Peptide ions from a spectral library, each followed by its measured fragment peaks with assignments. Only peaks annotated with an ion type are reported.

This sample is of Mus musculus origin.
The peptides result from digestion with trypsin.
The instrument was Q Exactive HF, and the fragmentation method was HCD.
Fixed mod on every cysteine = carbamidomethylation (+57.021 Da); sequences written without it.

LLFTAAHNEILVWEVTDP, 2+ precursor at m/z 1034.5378
120.080 32 immonium F
159.091 100 immonium W
173.129 25 internal VT-CO
183.112 18 internal VT-H2O
199.180 15 a2
201.123 29 internal VT
211.107 5 internal EV-H2O
213.086 6 y2-H2O
217.081 13 internal TD
227.174 17 b2
229.117 11 internal EV
231.096 20 y2
258.159 4 internal VW-CO
286.152 18 internal VW
288.133 14 internal WE-CO
316.127 63 internal WE
415.195 29 internal VWE
499.255 6 b9^2+
555.798 13 b10^2+
612.338 6 b11^2+
661.880 5 b12^2+
726.428 4 a7
754.418 7 b7
868.452 6 b8
997.507 45 b9
1110.589 59 b10
1223.675 68 b11
1322.739 77 b12
1508.803 5 b13
Reliability: 99%

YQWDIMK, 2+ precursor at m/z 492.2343
129.102 9 y1-H2O
130.086 6 y1-NH3
136.075 100 immonium Y
147.112 10 y1
159.092 2 immonium W
201.123 3 internal DI-CO
229.118 2 internal DI
260.142 2 y2-H2O
275.101 3 b2-NH3
278.152 16 y2
292.128 6 b2
302.113 14 internal WD
391.235 6 y3
415.197 8 internal WDI
430.170 2 internal QWD
506.261 5 y4
692.339 11 y5
803.372 6 y6-NH3
820.407 3 y6
Reliability: 99%

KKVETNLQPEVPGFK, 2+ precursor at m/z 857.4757
129.102 31 y1-H2O
130.086 4 y1-NH3
147.112 6 y1
257.196 7 b2
294.181 5 y2
448.254 100 y4
547.324 5 y5
773.417 28 y7
941.541 15 b8
1266.699 9 b11
1358.699 7 y12
Reliability: 99%